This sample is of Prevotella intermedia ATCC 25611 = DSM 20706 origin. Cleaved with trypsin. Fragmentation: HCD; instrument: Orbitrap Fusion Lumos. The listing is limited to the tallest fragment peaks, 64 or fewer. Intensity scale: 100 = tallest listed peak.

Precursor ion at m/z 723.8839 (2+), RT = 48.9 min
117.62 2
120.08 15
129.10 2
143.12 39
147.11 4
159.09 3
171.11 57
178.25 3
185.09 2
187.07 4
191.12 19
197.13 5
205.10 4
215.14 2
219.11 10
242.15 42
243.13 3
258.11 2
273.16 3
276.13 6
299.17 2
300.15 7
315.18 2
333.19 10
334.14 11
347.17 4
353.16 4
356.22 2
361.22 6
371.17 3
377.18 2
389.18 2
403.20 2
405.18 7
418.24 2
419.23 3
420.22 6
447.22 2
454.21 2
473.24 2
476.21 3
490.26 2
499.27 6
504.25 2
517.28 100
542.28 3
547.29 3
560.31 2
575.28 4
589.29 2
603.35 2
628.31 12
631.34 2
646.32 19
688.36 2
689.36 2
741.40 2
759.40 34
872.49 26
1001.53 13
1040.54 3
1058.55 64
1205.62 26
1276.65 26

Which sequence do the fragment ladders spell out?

The neutral mass calculated from the precursor m/z 723.8839 and charge 2+ is 1445.753 Da.

y series | from C-terminus | start H2O + H+ (19.018):
y1 147.11: +128.09 = K
y2 333.19: +186.08 = W
y3 420.22: +87.03 = S
y4 517.28: +97.06 = P
y5 646.32: +129.04 = E
y6 759.40: +113.08 = L/I
y7 872.49: +113.09 = L/I
y8 1001.53: +129.04 = E
y9 1058.55: +57.02 = G
y10 1205.62: +147.07 = F
y11 1276.65: +71.03 = A
From the last y ion up to MH+: 170.11 = possibly A + V, or G + L/I (order not shown)

b ions: N-terminus first, starting mass one proton (1.007):
b2 171.11: +170.10 = possibly A + V, or G + L/I (order not shown)
b3 242.15: +71.04 = A
b(n) 575.28: +333.13 = possibly F + W, or M(+15.99) + W (order not shown)
b(n) 688.36: +113.08 = L/I

From these steps alone: (170.10 Da)AFGELLEPSWK. Each L may be isoleucine.

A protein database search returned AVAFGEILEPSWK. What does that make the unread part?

170.10 Da is AV, whose residues add up to 170.106.
Calculated mass 1445.755 Da; observed 1445.753 Da.

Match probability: 99%
Explained peaks:
y1	147.11
y2	333.19
y3	420.22
y4	517.28
y5	646.32
y6	759.40
y7	872.49
y8	1001.53
y9	1058.55
y10	1205.62
y11	1276.65
b2	171.11
b3	242.15
b6	575.28
b7	688.36
y1-H2O	129.10
y2-H2O	315.18
y3-NH3	403.20
y4-H2O	499.27
y5-H2O	628.31
y6-H2O	741.40
y9-H2O	1040.54
a2	143.12
a6	547.29
PS internal	185.09
GE internal	187.07
AF-CO internal	191.12
FG internal	205.10
EI-CO internal	215.14
AF internal	219.11
EI internal	243.13
AFG internal	276.13
GEI internal	300.15
FGE internal	334.14
PSW-H2O internal	353.16
EIL internal	356.22
PSW internal	371.17
AFGE internal	405.18
FGEI internal	447.22
immonium F	120.08
immonium W	159.09